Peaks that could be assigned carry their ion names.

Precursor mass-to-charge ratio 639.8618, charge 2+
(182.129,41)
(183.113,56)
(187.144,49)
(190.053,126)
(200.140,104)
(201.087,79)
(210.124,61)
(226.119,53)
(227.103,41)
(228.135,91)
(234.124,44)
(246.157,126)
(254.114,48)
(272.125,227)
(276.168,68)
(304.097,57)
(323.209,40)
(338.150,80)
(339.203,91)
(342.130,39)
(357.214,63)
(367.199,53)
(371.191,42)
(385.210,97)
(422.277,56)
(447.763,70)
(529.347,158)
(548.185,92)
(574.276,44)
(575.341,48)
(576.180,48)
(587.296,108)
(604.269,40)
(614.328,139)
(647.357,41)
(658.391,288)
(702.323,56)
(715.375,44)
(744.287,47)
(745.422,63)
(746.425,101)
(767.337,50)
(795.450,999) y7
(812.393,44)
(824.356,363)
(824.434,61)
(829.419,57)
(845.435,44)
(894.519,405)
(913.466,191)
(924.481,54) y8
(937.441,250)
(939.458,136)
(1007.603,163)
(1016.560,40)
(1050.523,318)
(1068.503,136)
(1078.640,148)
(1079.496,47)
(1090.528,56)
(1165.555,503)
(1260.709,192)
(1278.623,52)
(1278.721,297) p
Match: IAGIEGHLAEIR
Probability: 60%
Not ruled out: anything else (40%)
Neutral mass: 1277.709 Da

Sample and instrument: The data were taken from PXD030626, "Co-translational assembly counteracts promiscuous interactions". Organism(s): Saccharomyces cerevisiae. Conditions of this sample: material: affinity pull-down eluate. Protein cleavage by trypsin. MS/MS acquired on Orbitrap Fusion Lumos. Processing: isotope clusters collapsed and converted to charge 1; other peaks left as measured.